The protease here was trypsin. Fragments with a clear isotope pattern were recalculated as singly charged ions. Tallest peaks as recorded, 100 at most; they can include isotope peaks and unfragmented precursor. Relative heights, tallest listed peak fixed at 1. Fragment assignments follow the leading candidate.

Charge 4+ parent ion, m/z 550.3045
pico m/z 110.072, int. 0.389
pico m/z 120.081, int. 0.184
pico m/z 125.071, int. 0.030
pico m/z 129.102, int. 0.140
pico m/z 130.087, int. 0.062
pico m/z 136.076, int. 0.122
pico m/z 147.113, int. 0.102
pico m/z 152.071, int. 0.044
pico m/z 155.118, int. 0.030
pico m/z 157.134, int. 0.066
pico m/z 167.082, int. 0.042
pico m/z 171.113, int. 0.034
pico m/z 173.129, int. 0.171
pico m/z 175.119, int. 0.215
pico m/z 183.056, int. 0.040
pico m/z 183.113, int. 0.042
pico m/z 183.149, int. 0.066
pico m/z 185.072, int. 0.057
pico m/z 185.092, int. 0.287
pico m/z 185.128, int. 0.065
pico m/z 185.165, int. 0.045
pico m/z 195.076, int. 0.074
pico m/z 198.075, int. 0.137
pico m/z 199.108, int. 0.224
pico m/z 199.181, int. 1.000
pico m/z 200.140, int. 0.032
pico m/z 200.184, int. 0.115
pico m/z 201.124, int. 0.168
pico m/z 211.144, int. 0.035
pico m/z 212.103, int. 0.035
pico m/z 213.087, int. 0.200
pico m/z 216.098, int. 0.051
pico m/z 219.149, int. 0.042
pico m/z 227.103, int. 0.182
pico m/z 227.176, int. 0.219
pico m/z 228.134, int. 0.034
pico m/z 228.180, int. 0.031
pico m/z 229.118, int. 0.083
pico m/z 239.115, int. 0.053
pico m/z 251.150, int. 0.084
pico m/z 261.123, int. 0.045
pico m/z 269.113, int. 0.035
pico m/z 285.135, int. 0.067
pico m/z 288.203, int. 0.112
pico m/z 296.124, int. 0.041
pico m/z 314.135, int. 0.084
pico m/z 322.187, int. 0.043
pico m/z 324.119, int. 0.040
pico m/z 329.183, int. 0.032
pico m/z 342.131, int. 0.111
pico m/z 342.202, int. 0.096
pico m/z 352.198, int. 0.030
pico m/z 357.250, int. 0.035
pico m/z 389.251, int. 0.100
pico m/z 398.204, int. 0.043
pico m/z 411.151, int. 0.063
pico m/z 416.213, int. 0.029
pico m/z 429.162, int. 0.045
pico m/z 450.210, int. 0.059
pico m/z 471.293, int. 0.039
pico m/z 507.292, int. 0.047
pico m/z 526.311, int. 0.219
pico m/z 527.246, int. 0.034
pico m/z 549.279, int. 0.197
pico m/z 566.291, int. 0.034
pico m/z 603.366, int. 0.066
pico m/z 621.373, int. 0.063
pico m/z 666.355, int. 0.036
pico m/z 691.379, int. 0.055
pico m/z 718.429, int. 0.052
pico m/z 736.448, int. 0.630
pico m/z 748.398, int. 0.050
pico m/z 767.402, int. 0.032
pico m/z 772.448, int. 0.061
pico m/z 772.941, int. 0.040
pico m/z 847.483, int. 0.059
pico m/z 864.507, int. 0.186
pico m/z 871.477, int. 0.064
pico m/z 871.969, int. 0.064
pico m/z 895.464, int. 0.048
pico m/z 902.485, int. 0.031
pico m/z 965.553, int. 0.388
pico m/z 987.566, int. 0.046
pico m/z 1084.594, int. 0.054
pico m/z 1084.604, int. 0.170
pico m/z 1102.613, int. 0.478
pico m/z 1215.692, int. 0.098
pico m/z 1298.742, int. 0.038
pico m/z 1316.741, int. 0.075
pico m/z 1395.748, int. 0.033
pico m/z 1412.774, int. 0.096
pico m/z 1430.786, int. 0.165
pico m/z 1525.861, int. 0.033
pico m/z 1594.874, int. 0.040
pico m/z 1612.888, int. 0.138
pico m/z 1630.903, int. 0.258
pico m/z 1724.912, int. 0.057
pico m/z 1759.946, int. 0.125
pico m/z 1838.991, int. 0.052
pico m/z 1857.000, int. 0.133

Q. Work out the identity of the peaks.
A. 110.072 Imm-H, 173.129 internal SL-CO, 175.119 y1, 183.113 internal SL-H2O, 183.149 internal PI-CO, 185.092 internal DP-CO, 199.108 internal PE-CO, 199.181 a2, 200.140 internal LN-CO, 200.184 a2 isotope, 201.124 internal SL, 211.144 internal PI, 213.087 internal DP, 216.098 internal NT, 227.103 internal PE, 227.176 b2, 228.134 internal LN, 228.180 b2 isotope, 229.118 internal ID, 239.115 internal HT, 251.150 internal LH, 288.203 y2, 296.124 internal PES-H2O, 314.135 internal PES, 324.119 internal DPE-H2O, 329.183 internal LNT, 342.131 internal DPE, 342.202 b3, 352.198 internal TLH, 389.251 y3, 416.213 internal SLNT, 429.162 internal DPES, 526.311 y4, 736.448 y6, 847.483 y7-NH3, 864.507 y7, 871.477 y15-H2O²⁺, 965.553 y8, 1084.604 y9-H2O, 1102.613 y9, 1215.692 y10, 1298.742 y11-H2O, 1316.741 y11, 1412.774 y12-H2O, 1430.786 y12, 1525.861 y13-H2O, 1612.888 y14-H2O, 1630.903 y14, 1759.946 y15, 1838.991 y16-H2O, 1857.000 y16

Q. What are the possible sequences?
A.
1. LIDPESLNTLHTQPIHTIR (very high)

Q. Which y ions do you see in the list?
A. y1, y2, y3, y4, y6, y7, y8, y9, y10, y11, y12, y14, y15 and y16.

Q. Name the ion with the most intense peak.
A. m/z: 199.181 | Ion: a2 | Description: the first 2 residues (LI), charge 1+, minus CO

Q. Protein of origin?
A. Protein Fe65 homolog isoform X1 (LOC118271078, A0A9R0D7B0, Spodoptera frugiperda), residues 347 to 365; it is shared, with other genes numbering 2.

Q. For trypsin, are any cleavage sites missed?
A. It has none.